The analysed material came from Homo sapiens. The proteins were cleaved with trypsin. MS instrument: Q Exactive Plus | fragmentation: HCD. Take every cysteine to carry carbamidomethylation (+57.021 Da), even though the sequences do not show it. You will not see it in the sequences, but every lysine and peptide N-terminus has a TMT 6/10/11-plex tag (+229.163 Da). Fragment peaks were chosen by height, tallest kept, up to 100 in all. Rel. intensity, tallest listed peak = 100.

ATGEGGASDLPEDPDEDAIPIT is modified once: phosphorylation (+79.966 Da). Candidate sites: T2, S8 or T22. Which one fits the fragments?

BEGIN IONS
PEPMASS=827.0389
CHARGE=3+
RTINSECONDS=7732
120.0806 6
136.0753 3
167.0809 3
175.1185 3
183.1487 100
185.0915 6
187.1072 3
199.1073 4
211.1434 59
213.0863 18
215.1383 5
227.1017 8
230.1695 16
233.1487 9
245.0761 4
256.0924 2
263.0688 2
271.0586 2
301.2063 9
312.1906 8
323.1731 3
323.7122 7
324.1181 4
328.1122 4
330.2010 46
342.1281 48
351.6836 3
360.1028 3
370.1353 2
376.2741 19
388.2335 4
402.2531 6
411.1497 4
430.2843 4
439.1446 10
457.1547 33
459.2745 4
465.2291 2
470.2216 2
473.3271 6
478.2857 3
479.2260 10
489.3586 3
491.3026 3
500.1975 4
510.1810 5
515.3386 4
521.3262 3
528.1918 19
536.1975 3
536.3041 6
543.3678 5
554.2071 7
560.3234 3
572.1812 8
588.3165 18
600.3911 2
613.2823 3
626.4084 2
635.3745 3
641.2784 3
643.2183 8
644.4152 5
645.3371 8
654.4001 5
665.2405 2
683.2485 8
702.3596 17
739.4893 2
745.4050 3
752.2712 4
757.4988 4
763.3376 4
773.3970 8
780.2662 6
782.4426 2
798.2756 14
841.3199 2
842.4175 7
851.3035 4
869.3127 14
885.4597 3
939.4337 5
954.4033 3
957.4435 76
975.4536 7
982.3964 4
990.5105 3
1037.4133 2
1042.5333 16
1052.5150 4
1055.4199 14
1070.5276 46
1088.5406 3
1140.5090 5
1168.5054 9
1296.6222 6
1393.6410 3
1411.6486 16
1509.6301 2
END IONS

Answer: S8 (ATGEGGAS[Phospho]DLPEDPDEDAIPIT). The site that agrees with b4 at 588.3165, b5 at 645.3371 and b6 at 702.3596 is S8 and not T2. y3 at 330.2010, b9 at 1055.4199 and b10 at 1168.5054: consistent with S8, not with T22.

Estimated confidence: 0.99
Peaks accounted for:
m/z 215.1383: y2-H2O
m/z 230.1695: tag ion
m/z 233.1487: y2
m/z 301.2063: b1
m/z 312.1906: y3-H2O
m/z 324.1181: int PED-H2O
m/z 328.1122: int DPD
m/z 330.2010: y3
m/z 342.1281: int PED
m/z 360.1028: int DED
m/z 402.2531: b2
m/z 457.1547: int EDPD
m/z 459.2745: b3
m/z 528.1918: int PDEDA
m/z 554.2071: int PEDPD
m/z 560.3234: a4
m/z 588.3165: b4
m/z 641.2784: int PDEDAI
m/z 645.3371: b5
m/z 683.2485: int PEDPDE
m/z 702.3596: b6
m/z 745.4050: a7
m/z 773.3970: b7
m/z 842.4175: b8-H3PO4
m/z 957.4435: b9-H3PO4
m/z 1037.4133: b9-H2O
m/z 1055.4199: b9
m/z 1070.5276: b10-H3PO4
m/z 1140.5090: a10
m/z 1168.5054: b10
m/z 1296.6222: b12-H3PO4
m/z 1411.6486: b13-H3PO4
m/z 1509.6301: b13